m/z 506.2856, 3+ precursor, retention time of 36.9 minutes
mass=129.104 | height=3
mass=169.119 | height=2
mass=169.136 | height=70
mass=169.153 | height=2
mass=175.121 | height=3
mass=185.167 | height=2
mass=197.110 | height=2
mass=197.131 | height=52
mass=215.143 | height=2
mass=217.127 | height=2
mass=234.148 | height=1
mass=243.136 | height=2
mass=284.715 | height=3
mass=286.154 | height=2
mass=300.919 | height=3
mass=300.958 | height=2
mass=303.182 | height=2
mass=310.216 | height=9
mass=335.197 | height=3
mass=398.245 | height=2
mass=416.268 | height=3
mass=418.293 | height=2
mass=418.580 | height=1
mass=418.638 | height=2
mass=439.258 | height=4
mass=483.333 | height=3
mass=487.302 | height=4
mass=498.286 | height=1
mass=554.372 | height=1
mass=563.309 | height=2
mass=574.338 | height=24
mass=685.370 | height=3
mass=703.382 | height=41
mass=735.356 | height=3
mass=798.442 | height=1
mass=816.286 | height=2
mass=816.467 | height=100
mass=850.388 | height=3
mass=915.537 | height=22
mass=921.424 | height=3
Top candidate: LKQLIADGDEVTSK (0.90)
Mods: none | Molecular formula: C65H113N17O24 | Precursor mass error: +13.5 ppm | Matched intensity: 5% | Backbone bonds with an ion: 7 of 13 | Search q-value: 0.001 | Observed mass: 1515.835 Da
Identified fragments: y2 (234.148); y3 (335.197); y5 (563.309); y7 (735.356); y8 (850.388); y9 (921.424); b4 (483.333); y1-H2O (129.104)
Probably co-isolated: PVIESAIQR (2+), giving y1 (175.121); b2 (197.131); y2 (303.182); b3 (310.216); y3 (416.268); b4 (439.258); y4 (487.302); y5 (574.338); y6 (703.382); y7 (816.467); y8 (915.537)

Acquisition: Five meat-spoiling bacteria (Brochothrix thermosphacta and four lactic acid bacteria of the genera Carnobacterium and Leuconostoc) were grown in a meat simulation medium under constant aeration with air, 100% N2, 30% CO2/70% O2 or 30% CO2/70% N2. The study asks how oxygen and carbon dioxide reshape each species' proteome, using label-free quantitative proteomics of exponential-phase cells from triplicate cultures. Conditions of this sample: material: bacterial cells; medium: meat simulation medium; time: exponential growth phase. Peptides were generated by digestion with trypsin. MS2 spectra: HCD, acquired on Q Exactive HF-X.